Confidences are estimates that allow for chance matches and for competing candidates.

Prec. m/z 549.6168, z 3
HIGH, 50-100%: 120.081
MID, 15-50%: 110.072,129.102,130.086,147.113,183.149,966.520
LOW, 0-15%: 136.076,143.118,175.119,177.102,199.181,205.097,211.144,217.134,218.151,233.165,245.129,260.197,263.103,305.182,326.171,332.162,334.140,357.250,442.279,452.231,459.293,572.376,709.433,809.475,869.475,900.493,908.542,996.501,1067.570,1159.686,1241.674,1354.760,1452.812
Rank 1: FGLFDTPC(cam)HIAQIK
Est. probability: 99%
Theoretical neutral mass: 1645.8286 Da
Mass error: -0.0 ppm
Bond coverage: 9 of 13
Observed mass: 1645.829 Da
Residues the ladder does not order: F1-G2, L3-D5, A11-Q12
Identified fragments: 120.08 [F immonium], 966.52 [y8], 147.11 [y1], 129.10 [y1-H2O], 110.07 [H immonium], 130.09 [y1-NH3], 205.10 [b2], 260.20 [y2], 1067.57 [y9], 709.43 [y6], 263.10 [internal-FD], 177.10 [a2], 459.29 [y4], 869.48 [y7], 572.38 [y5]

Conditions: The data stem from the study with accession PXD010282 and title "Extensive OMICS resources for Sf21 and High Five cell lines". The study covers Spodoptera frugiperda and Trichoplusia ni. Sample conditions: strain: Sf21; material: cells; extract: tryptic peptides, high pH reversed-phase prefractionated; method: MaxQuant Andromeda peak list, HCD FTMS. For digestion, trypsin was used. Multiply charged fragments may be listed at their singly charged m/z, since the data were charge-deconvoluted.